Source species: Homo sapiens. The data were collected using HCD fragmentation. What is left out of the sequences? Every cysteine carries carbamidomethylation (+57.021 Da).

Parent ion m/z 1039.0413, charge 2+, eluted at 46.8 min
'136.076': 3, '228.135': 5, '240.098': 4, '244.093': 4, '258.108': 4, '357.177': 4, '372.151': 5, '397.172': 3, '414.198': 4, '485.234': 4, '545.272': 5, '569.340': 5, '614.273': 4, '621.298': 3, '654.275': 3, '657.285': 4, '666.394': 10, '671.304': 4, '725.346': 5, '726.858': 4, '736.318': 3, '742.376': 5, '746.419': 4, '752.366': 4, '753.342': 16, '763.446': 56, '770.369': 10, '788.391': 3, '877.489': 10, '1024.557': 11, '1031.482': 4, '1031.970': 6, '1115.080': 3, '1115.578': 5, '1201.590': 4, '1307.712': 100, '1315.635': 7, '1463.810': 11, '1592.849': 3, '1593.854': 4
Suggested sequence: LNEQEGVPSVFNPPPSRPL - secure
PTMs: none
Molecular formula: C93H145N25O29
Calculated monoisotopic mass: 2076.0640 Da
Intensity explained: 84%
From protein: FAS-associated factor 2 (FAF2, Q96CS3)
Residues: 51-69
Organism: Homo sapiens
Interpreted peaks:
* 228.135 = b(2)
* 240.098 = internal-EQ-H2O
* 244.093 = internal-NE
* 258.108 = internal-EQ
* 357.177 = b(3)
* 372.151 = internal-NEQ
* 414.198 = internal-QEGV
* 485.234 = b(4)
* 545.272 = internal-PSVFN
* 569.340 = y(5)
* 614.273 = b(5)
* 654.275 = b(6)-NH3
* 666.394 = y(6)
* 671.304 = b(6)
* 742.376 = a(7)
* 746.419 = y(7)-NH3
* 752.366 = b(7)-H2O
* 753.342 = b(7)-NH3
* 763.446 = y(7)
* 770.369 = b(7)
* 877.489 = y(8)
* 1024.557 = y(9)
* 1307.712 = y(12)
* 1463.810 = y(14)
* 1592.849 = y(15)
* 1593.854 = y(15) isotope